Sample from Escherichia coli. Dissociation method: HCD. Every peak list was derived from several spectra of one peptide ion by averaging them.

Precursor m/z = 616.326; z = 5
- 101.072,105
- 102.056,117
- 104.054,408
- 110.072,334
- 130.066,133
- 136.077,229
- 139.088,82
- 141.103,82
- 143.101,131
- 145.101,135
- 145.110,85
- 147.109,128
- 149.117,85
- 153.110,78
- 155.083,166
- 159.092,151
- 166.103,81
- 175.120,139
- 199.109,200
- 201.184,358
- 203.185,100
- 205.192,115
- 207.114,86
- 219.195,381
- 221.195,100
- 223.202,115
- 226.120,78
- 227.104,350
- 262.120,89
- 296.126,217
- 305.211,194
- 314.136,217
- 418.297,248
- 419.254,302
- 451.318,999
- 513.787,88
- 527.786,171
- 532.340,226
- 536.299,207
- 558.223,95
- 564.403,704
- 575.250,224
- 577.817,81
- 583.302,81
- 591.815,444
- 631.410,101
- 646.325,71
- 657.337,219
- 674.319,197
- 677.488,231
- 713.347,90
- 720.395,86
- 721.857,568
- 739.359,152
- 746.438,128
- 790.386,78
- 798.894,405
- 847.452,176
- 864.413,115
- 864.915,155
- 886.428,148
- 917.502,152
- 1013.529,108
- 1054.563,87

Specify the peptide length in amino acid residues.
Peptide length = 22 residues.

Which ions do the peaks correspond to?
| m/z | ion |
|---|---|
| 101.072 | immonium Q |
| 102.056 | immonium E |
| 104.054 | immonium M |
| 110.072 | immonium H |
| 155.083 | internal-PG |
| 199.109 | internal-EP-CO |
| 227.104 | internal-EP |
| 262.120 | internal-FN |
| 296.126 | internal-PES-H2O |
| 305.211 | cleaved tag |
| 314.136 | internal-PES |
| 419.254 | b1 |
| 451.318 | y1 |
| 527.786 | b7^2+ |
| 532.340 | b2 |
| 564.403 | y2 |
| 575.250 | internal-PESFN |
| 583.302 | b8-NH3^2+ |
| 591.815 | b8^2+ |
| 631.410 | b3 |
| 657.337 | b9^2+ |
| 674.319 | internal-PESFNV |
| 677.488 | y3 |
| 713.347 | b10-NH3^2+ |
| 721.857 | b10^2+ |
| 746.438 | b4 |
| 790.386 | b12-NH3^2+ |
| 798.894 | b12^2+ |
| 864.413 | b13^2+ |
| 864.915 | b13^2+ isotope |
| 917.502 | b6 |
| 1054.563 | b7 |

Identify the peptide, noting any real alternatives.
(itraq8)-NIVDGNHQMEPGMPESFNVLLK(itraq8)
Conf.: 99%

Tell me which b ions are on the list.
b1, b2, b3, b4, b6, b7, b8, b9, b10, b12 and b13.

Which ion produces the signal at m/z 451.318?
m/z: 451.318 | Ion: y1 | Description: the last residue (K), charge 1+